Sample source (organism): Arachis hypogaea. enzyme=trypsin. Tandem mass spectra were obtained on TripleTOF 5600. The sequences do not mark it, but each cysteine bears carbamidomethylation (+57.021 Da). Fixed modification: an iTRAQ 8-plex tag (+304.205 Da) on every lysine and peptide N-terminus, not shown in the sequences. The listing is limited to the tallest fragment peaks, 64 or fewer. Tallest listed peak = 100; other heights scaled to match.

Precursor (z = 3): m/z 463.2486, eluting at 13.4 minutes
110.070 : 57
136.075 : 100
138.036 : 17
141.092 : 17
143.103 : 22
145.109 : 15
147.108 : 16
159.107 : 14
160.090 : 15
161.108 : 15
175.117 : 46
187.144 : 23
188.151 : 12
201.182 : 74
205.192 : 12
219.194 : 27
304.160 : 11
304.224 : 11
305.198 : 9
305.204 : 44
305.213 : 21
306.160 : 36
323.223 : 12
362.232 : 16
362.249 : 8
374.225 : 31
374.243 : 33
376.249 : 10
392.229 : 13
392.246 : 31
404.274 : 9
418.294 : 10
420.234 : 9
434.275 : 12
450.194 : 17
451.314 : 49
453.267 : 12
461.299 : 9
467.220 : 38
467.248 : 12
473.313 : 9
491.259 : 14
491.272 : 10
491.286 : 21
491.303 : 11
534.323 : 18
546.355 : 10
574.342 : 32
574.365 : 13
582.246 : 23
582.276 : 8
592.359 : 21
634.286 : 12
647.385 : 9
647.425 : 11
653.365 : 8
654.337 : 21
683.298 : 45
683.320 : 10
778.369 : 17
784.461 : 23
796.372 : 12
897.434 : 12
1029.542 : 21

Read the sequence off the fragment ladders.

The 3+ precursor ion, m/z 463.2486, has neutral mass 1386.724 Da.

y-ion series, C-terminus onward, starting at 19.018 (water plus a proton):
y1 175.117: +156.099 = R
y2 304.160: +129.043 = E
y3 467.220: +163.060 = Y
y4 582.246: +115.026 = D
y5 683.298: +101.052 = T
y6 796.372: +113.074 = L/I
y7 897.434: +101.062 = T
The gap from the last y ion to the whole peptide (MH+) is 490.30, which corresponds to a mass that would fit W, or S + V, after taking off the terminal +304.21

b ions, from the N-terminus, starting at a proton (1.007):
b1 392.246: +391.239 = S with the terminal +304.21
b3 592.359: +200.113 = a mass that would fit L/I + S, or T + V

Across the two ladders, b 392.246 to the complement of y 897.434: 99.06 = V

The matched peptide reads SVTLTDYER and has a calculated mass of 1386.730 Da. Caveat: nothing in these steps tells L from I.

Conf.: 99%
Annotated peaks: y_1 = 175.117; y_2 = 304.160; y_3 = 467.220; y_4 = 582.246; y_5 = 683.298; y_6 = 796.372; y_7 = 897.434; b_1 = 392.246; b_3 = 592.359; y_3-NH3 = 450.194; y_6-H2O = 778.369; b_3-H2O = 574.342; imm(Y) = 136.075; whole tag = 305.213